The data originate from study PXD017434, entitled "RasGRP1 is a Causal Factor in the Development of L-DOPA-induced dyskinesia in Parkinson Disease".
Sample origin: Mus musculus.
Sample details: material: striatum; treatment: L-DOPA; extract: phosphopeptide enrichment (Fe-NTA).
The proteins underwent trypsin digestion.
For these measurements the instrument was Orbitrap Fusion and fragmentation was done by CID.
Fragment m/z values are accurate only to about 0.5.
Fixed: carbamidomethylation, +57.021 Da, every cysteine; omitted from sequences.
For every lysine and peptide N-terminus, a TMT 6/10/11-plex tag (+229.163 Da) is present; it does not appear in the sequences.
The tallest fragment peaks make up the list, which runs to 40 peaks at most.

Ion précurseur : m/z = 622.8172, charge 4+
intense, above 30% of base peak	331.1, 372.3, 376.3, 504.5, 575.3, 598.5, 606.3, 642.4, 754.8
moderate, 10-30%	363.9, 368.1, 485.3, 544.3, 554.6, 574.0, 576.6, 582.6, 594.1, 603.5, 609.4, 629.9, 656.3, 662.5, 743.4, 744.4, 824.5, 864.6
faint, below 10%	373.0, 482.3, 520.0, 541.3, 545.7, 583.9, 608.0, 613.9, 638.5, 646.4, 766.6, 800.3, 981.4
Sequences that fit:
1. TPGPPSSQGS(+79.97)PVDTQPAAQK 65%
2. TPGPPSS(+79.97)QGSPVDTQPAAQK 20%
3. TPGPPS(+79.97)SQGSPVDTQPAAQK 10%
Source protein: Synaptojanin-1 (Synj1, Q8CHC4)
Location: 1075-1094
Protein's organism: Mus musculus
Measured neutral mass: 2487.240 Da
Peak labels under the best match:
b1: 331.1
y5 2+: 372.3
y1: 376.3
b3: 485.3
y2: 504.5
b9 2+: 520.0
y8 2+: 544.3
b10-H3PO4 2+: 554.6
y3: 575.3
y9 2+ or b10-H2O 2+: 594.1
precursor-H3PO4 4+: 598.5
b10 2+: 603.5
y10 2+: 642.4
y4: 646.4
y5: 743.4
y5 isotope: 744.4
y12 2+: 754.8
b6: 766.6
b14-H2O 2+: 800.3
b15-H3PO4 2+: 824.5
b15-H2O 2+: 864.6
b8: 981.4